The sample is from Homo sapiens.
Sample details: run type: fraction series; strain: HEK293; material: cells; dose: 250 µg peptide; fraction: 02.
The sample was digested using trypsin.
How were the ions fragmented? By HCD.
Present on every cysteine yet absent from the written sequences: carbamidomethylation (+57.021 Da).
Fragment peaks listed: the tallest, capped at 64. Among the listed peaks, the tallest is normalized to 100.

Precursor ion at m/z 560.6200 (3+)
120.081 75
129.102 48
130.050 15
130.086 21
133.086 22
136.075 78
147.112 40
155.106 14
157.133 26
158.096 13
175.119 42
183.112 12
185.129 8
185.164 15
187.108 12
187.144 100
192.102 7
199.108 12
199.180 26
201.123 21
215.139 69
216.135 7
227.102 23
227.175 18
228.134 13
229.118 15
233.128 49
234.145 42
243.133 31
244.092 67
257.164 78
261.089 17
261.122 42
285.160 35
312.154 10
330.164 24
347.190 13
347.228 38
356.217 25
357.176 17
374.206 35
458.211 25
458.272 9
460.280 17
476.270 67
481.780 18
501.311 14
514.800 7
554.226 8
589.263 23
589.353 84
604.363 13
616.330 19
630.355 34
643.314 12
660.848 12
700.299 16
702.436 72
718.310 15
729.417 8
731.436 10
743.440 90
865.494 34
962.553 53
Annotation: y(1) +K 147.112; y(2) +S 234.145; y(3) +L 347.228; y(4) +E 476.270; y(5) +I 589.353; y(6) +L 702.436; y(7) +Y 865.494; y(8) +P 962.553; y(8)^2 481.780; b(2) +TL 215.139; b(3) +D 330.164; b(5) +QM 589.263; b(6) +E 718.310; y(1)-H2O 129.102; y(1)-NH3 130.086; y(2)-H2O 216.135; b(3)-H2O 312.154; b(6)-H2O 700.299; a(2) 187.144; internal LS-H2O 183.112; internal EP-CO 199.108; internal LI-CO 199.180; internal LS 201.123; internal EP 227.102; internal LI 227.175; internal LD 229.118; internal PY-CO 233.128; internal IE 243.133; internal DQ 244.092; internal ME 261.089; internal PY 261.122; internal LIE 356.217; internal LDQ 357.176; internal PYL 374.206; internal PYLIE 616.330; internal PYLIEL 729.417; imm(Y) 136.075
Ranking:
  TLDQMEPYLIELSK (prob. 99%)
Modifications: none; Theoretical neutral mass: 1678.8488 Da; Explained intensity: 67%; Bond coverage: 11 of 13; Taxon: Homo sapiens; Stretches of unproven order: T1-L2, Q4-M5